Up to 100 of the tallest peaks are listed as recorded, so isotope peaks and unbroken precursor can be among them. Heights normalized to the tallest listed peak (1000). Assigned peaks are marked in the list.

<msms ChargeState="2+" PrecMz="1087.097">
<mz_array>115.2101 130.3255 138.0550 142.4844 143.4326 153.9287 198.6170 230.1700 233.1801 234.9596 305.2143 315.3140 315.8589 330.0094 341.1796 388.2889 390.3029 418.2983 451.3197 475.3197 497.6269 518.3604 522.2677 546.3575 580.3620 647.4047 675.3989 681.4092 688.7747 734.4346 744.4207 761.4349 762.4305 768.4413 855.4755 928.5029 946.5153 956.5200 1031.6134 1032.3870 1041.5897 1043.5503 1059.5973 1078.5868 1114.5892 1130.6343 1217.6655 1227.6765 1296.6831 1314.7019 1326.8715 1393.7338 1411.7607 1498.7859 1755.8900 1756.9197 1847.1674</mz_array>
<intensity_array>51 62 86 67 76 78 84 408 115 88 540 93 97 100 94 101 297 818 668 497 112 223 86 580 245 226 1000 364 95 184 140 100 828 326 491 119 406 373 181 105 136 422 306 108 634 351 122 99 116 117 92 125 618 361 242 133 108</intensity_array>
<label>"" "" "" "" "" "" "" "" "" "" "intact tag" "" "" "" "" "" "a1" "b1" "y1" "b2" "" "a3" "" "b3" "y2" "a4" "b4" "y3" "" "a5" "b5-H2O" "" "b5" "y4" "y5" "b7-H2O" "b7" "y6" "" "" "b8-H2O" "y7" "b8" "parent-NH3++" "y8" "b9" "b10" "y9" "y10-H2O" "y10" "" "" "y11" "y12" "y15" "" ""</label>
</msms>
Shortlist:
- (+304.21)-LGAESPSIASTSSTEK(+304.21) (confidence 0.99)
Calculated mass: 2172.1771 Da

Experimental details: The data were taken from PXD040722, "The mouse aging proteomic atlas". Species: Mus musculus. Sample conditions: strain: C57BL/6J; genotype: wild type; mixed in run: ages 6, 15, 24 and 30 months. Proteolysis: trypsin. Mass spectrometer used: Orbitrap Fusion Lumos.